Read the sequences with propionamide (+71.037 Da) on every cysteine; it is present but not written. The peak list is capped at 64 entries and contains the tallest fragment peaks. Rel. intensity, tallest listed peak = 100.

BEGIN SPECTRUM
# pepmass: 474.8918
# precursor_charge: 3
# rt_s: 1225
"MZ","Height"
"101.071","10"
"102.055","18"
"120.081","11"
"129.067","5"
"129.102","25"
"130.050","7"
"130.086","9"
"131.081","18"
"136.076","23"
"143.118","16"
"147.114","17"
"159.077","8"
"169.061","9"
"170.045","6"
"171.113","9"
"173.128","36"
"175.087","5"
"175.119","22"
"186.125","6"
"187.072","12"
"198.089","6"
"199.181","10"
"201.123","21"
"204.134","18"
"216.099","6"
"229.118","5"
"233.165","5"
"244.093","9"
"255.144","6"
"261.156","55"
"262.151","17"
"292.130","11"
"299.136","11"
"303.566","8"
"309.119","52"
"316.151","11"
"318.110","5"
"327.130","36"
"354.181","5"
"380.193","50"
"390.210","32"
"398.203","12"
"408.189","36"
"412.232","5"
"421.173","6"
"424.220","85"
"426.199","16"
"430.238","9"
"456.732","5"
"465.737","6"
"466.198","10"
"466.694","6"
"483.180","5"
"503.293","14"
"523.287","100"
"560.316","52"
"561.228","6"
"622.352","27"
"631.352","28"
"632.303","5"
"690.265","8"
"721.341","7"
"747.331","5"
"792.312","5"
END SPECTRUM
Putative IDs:
1. YQEQGGEAGLQSR: very strong
Calculated mass: 1421.6535 Da
Explained intensity: 21%
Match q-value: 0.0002
Measured neutral mass: 1421.654 Da
Residues whose order the peaks leave open: Y1-Q2, Q4-E7
Marked peaks: 175.119 = y1+; 262.151 = y2+; 390.210 = y3+; 503.293 = y4+; 560.316 = y5+; 631.352 = y6+; 292.130 = b2+; 421.173 = b3+; 792.312 = b7+; 101.071 = Imm-Q; 102.055 = Imm-E; 136.076 = Imm-Y

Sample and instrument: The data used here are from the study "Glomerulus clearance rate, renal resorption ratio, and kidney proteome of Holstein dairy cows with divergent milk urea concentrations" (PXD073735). Sampled organism(s): Bos taurus. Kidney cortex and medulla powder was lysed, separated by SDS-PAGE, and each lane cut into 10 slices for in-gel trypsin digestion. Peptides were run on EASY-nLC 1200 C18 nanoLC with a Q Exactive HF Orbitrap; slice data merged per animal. The sample: strain: German Holstein; material: kidney cortex and medulla; medium: total mixed ration, 15% crude protein. Protein digestion was performed with trypsin. Analysis was carried out on Q Exactive HF.